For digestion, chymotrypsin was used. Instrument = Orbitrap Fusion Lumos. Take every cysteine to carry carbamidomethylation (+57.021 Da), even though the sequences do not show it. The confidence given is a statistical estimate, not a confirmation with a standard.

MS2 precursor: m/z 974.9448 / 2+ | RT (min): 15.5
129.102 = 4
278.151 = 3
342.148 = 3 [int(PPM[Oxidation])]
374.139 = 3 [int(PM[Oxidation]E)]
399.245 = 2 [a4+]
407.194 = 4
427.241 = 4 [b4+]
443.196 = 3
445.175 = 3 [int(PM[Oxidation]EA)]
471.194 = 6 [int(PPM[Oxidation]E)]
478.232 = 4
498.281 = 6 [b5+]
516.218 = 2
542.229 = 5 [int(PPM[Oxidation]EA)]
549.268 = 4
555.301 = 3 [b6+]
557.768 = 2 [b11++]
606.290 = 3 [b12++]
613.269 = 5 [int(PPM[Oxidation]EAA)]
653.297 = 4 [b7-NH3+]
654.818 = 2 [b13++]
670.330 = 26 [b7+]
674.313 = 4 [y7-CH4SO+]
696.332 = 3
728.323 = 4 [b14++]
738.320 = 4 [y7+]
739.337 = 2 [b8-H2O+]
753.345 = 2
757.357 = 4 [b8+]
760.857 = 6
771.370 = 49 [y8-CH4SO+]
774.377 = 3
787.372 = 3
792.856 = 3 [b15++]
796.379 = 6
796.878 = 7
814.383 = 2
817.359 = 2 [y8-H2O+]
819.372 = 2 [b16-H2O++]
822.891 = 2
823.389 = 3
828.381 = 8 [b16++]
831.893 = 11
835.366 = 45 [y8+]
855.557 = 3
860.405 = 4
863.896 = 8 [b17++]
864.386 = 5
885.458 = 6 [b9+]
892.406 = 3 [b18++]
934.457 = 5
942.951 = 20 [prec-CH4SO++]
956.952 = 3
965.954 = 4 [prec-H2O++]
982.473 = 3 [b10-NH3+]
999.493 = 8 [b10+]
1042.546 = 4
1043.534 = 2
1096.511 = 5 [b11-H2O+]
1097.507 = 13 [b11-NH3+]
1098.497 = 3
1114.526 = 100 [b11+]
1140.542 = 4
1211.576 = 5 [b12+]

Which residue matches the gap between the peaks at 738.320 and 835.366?
The distance between the peaks is 97.046, which fits the residue mass of proline (P), 97.053.

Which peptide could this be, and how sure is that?
RGNVAGDSKNDPPM[Oxidation]EAAGF
Certainty: 99%